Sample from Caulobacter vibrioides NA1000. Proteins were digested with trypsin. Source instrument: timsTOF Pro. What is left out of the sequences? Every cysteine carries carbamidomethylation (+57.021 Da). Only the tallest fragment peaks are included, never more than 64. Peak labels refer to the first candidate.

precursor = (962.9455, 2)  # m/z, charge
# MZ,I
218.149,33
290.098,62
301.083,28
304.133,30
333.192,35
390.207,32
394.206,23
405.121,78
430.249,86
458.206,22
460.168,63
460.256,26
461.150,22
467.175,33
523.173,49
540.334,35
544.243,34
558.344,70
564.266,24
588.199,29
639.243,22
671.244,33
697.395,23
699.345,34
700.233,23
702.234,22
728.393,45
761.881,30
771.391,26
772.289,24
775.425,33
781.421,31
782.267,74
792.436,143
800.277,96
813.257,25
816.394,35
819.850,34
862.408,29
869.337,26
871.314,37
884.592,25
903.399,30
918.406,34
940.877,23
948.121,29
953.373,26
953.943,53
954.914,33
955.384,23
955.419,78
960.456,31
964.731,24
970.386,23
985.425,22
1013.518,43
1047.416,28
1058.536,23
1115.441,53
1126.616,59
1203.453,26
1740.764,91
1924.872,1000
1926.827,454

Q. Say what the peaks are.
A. 333.192 -> y2 +WK | 430.249 -> y3 +P | 558.344 -> y4 +K | 792.436 -> y6 +SF | 290.098 -> b3 +SDS | 405.121 -> b4 +D | 800.277 -> b7 +MYT | 970.386 -> b9 +LG | 775.425 -> y6-NH3 | 782.267 -> b7-H2O | 1115.441 -> b10-H2O | 953.943 -> p-H2O²⁺ | 1924.872 -> p | 460.256 -> int SFKP

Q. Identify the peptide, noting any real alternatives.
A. SDSDMYTLGYSFKPWK
Conf.: 0.99
Close rivals: none

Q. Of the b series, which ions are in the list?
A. b3, b4, b7 and b9.

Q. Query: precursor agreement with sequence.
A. Calculated m/z 962.9429 implies an error of +2.7 ppm.